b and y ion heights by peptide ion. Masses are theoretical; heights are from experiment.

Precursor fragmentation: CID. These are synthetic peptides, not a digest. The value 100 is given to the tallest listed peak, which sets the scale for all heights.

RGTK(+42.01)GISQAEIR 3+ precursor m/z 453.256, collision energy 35
175.119 7 y1
214.130 2 b2
243.145 3 b4++
244.645 4 y4++
271.656 10 b5++
288.203 19 y2
308.674 19 y5++
315.178 11 b3
328.198 52 b6++
352.190 53 y6++
371.714 100 b7++
408.732 7 y7++
417.246 46 y3
435.743 64 b8++
437.243 6 y8++
471.262 40 b9++
485.283 8 b4
488.283 81 y4
522.296 2 y9++
535.783 22 b10++
542.305 27 b5
572.820 17 y10++
592.325 16 b11++
601.330 1 y11++
616.341 67 y5
655.389 48 b6
703.373 51 y6
742.421 14 b7
816.457 1 y7
870.479 2 b8
873.479 2 y8

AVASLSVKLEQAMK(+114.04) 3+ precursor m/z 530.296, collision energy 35
171.113 7 b2
242.150 2 b3
261.156 7 y1
329.182 2 b4
392.196 4 y2
417.213 2 y6++
442.266 6 b5
463.233 5 y3
481.260 3 y7++
499.798 4 b10++
563.827 2 b11++
574.311 19 y9++
591.292 2 y4
599.346 3 b12++
628.366 2 b7
630.853 6 y10++
664.866 2 b13++
674.369 26 y11++
709.887 100 y12++
720.334 1 y5
756.461 1 b8
759.421 3 y13++
833.419 1 y6

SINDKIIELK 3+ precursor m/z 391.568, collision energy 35
201.123 32 b2
251.665 7 y4++
260.197 27 y2
308.207 7 y5++
336.190 5 b6++
372.255 10 y6++
430.193 15 b4
457.253 12 b8++
486.790 100 y8++
502.324 29 y4
543.332 15 y9++
558.288 10 b5
615.408 5 y5
671.372 7 b6